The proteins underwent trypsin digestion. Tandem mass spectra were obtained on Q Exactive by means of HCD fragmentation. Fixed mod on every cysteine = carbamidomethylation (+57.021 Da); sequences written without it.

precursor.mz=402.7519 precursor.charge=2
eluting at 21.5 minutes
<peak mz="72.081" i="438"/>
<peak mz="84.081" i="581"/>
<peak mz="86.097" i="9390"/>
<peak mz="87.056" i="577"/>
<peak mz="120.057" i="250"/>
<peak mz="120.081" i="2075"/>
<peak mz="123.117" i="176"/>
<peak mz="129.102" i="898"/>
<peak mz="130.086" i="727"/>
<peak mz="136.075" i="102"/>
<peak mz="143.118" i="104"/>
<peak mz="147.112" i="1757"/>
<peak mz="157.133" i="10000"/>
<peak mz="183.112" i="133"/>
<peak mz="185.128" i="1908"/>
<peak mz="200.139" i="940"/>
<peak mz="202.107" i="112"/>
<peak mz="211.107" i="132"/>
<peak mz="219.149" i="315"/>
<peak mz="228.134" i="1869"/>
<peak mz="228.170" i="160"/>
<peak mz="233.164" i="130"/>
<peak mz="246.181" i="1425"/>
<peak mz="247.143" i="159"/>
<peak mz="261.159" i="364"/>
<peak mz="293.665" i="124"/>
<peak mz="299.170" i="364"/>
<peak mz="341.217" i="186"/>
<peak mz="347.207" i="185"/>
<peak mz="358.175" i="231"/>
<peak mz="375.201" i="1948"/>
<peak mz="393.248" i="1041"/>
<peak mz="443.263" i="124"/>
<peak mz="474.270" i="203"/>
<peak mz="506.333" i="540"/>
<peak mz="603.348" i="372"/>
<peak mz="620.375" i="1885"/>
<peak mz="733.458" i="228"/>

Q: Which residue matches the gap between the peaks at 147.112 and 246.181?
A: The gap is 99.069, which matches valine (V), residue mass 99.068.

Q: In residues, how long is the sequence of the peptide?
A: 7 residues in total.

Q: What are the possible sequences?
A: ALNLFVK
How sure: high

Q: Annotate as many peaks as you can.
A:
- V immonium, 72.081
- K-NH3 immonium, 84.081
- L/I immonium, 86.097
- N immonium, 87.056
- F immonium, 120.081
- y1-H2O, 129.102
- y1-NH3, 130.086
- y1, 147.112
- a2, 157.133
- b2, 185.128
- int. LN-CO, 200.139
- int. FV-CO, 219.149
- int. LN, 228.134
- y2-H2O, 228.170
- int. LF-CO, 233.164
- y2, 246.181
- int. FV, 247.143
- int. LF, 261.159
- b3, 299.170
- int. LNL, 341.217
- int. NLF, 375.201
- y3, 393.248
- int. NLFV, 474.270
- y4, 506.333
- y5-NH3, 603.348
- y5, 620.375
- y6, 733.458

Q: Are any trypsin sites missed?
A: Zero.

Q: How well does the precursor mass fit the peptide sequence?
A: Theory gives m/z 402.7525; the error is then -1.6 ppm.

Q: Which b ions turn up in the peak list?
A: b2 and b3.

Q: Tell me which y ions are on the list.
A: y1, y2, y3, y4, y5 and y6.